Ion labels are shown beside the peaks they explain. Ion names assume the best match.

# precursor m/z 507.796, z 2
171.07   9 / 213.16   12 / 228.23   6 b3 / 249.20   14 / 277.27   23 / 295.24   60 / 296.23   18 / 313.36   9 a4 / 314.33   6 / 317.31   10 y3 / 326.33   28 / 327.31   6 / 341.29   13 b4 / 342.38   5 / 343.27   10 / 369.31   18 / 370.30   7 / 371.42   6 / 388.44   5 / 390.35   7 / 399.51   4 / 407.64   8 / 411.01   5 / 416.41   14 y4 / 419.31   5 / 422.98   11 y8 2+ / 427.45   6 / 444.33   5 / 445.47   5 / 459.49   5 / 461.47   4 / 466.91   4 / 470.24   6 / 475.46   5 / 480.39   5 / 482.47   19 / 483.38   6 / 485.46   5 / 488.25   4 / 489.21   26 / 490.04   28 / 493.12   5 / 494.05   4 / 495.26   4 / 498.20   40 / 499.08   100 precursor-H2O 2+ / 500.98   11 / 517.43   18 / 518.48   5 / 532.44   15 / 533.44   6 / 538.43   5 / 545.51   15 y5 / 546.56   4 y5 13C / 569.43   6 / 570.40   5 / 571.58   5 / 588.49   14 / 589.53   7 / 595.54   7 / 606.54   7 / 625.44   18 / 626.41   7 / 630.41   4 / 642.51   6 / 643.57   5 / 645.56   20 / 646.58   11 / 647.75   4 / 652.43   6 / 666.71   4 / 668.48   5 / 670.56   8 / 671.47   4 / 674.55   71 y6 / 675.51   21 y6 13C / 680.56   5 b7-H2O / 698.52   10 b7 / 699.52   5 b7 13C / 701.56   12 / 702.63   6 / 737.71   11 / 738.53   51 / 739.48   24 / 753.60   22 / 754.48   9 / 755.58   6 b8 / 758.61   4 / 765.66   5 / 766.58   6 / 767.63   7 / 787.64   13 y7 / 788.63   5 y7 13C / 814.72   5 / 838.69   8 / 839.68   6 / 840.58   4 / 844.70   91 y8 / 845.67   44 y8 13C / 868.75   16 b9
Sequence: GLGLEEVGIK
Confidence in the match: almost certain, 99%
Modifications: none
Chemical formula: C45H79N11O15
Calculated mass: 1013.5757 Da
Explained intensity: 36%
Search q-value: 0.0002
From protein: Dihydrolipoyl dehydrogenase (SELMODRAFT_270051, D8TCV6)
Position in protein: 323-332
Taxon: Selaginella moellendorffii
Precursor neutral mass: 1013.577 Da
Stretches of unproven order: G1-L2

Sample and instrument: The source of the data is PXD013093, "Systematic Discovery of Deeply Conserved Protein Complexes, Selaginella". Sample: Selaginella moellendorffii. Recorded for this sample: run type: fraction series; material: green tissue; extract: native protein extract, size exclusion chromatography; fraction: SEC fraction 05. Digested with trypsin. Instrument of acquisition: Orbitrap Fusion Lumos. Fragment m/z values are accurate only to about 0.5.